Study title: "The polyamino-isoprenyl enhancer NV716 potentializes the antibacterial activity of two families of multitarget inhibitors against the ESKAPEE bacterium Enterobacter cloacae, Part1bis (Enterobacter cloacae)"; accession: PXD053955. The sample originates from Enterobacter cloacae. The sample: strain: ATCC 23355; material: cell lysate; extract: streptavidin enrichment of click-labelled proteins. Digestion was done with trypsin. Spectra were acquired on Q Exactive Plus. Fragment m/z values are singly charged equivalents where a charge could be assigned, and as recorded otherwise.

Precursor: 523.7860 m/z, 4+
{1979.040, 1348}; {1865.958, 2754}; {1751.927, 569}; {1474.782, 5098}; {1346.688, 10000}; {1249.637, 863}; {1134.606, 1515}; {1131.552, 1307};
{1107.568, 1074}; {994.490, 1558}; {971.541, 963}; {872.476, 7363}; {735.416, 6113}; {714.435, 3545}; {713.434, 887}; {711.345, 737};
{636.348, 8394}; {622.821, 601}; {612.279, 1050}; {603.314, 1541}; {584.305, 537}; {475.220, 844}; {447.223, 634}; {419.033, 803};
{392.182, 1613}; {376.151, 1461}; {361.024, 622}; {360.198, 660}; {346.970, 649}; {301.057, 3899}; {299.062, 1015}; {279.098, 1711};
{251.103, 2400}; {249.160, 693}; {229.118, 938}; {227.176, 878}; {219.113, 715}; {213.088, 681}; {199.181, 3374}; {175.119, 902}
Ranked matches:
* ILDYIKPDYVHVLYQGR | 0.99
Modified residues: none; Molecular formula: C99H150N24O26; Monoisotopic mass: 2091.1153 Da; Precursor error: -0.2 ppm; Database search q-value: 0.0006; Stretches of unproven order: D3-I5, L13-Y14, Q15-G16
Labelled peaks: y1 (175.119) | a2 (199.181) | internal PD (213.088) | b2 (227.176) | internal LD (229.118) | internal DY-CO (251.103) | internal DY (279.098) | y3 (360.198) | internal PDY (376.151) | internal LDY (392.182) | internal PDYV (475.220) | internal PDYVH (612.279) | y5 (636.348) | internal PDYVHV (711.345) | y6 (735.416) | y7 (872.476) | y8 (971.541) | y9 (1134.606) | y10 (1249.637) | y11 (1346.688) | y12 (1474.782) | y15 (1865.958) | y16 (1979.040)